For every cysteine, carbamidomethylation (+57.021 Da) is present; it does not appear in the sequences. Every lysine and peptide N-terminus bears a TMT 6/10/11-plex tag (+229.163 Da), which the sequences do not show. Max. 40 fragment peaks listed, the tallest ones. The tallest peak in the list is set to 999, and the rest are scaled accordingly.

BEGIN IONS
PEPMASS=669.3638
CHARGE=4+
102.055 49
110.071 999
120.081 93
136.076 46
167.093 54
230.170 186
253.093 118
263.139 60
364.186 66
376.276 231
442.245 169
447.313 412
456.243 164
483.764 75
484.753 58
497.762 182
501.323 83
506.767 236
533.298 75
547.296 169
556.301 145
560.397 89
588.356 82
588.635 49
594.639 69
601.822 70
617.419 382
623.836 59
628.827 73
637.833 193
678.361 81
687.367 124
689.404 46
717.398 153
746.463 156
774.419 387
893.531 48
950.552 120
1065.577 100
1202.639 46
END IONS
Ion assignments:
  376.276 y1
  447.313 y2
  560.397 y3
  617.419 y4
  746.463 y5
  893.531 y6
  950.552 y7
  1065.577 y8
  533.298 y8^2
  1202.639 y9
  601.822 y9^2
  501.323 b3
  588.356 b4
  717.398 b5
  774.419 b6
  456.243 b7^2
  506.767 b8^2
  556.301 b9^2
  637.833 b10^2
  687.367 b11^2
  594.639 b15^3
  497.762 b8-18^2
  547.296 b9-18^2
  628.827 b10-18^2
  678.361 b11-18^2
  689.404 a5
  253.093 int. HD
  263.139 int. VY
  364.186 int. TVY
  102.055 imm(E)
  110.071 imm(H)
  120.081 imm(F)
  136.076 imm(Y)
  230.170 tag ion
Candidate: TGISEGHTVYVVHDGFEGLAK
Reliability: confident
Other contenders: none found
Molecular formula: C115[13C]8H190N28[15N]2O36; Calculated mass: 2673.4168 Da; Intensity explained: 92%; Cleavages seen: 18 of 20; Source protein: ATP-dependent 6-phosphofructokinase, liver type (Pfkl, P30835); Protein positions: 424-444; Species: Rattus norvegicus; Residues whose order the peaks leave open: T1-I3

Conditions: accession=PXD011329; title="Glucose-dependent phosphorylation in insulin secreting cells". This one is from Rattus norvegicus. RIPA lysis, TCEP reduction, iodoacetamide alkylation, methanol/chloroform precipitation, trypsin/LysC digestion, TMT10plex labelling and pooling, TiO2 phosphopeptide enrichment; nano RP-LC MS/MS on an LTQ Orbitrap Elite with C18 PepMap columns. Proteolytic enzyme: trypsin. Data were collected on LTQ Orbitrap Elite.